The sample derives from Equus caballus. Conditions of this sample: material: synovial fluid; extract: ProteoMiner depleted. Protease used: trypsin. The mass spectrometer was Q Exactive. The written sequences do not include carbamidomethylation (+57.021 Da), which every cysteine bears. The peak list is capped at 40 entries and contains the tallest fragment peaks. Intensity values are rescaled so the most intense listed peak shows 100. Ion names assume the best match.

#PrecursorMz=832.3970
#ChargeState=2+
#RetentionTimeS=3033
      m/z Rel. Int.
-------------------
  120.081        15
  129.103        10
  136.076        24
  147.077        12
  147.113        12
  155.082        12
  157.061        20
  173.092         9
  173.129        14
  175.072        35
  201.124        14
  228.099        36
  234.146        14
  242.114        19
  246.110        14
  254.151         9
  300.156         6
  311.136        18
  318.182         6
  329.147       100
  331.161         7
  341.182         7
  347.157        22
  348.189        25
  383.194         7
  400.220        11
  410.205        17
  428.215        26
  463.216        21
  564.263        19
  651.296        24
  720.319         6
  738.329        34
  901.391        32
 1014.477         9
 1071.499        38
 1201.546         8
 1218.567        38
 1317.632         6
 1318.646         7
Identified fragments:
147.11 y1
234.15 y2
348.19 y3
463.22 y4
564.26 y5
651.30 y6
738.33 y7
901.39 y8
1014.48 y9
1071.50 y10
1218.57 y11
1317.63 y12
175.07 b2
246.11 b3
347.16 b4
129.10 y1-H2O
331.16 y3-NH3
720.32 y7-H2O
1201.55 y11-NH3
157.06 b2-H2O
228.10 b3-H2O
329.15 b4-H2O
428.22 b5-H2O
147.08 a2
155.08 int AT-H2O
173.09 int AT
173.13 int TV-CO
201.12 int TV
318.18 int FGL
120.08 F immonium
136.08 Y immonium
1318.65 y12 iso1
Candidates: {"SSATVFGLYSSTDNSK": "confident"}
Modified residues: none; Formula: C71H110N18O28; Calculated monoisotopic mass: 1662.7737 Da; Precursor error: +3.5 ppm; Protein's organism: Equus caballus; Measured neutral mass: 1662.779 Da; Stretches of unproven order: none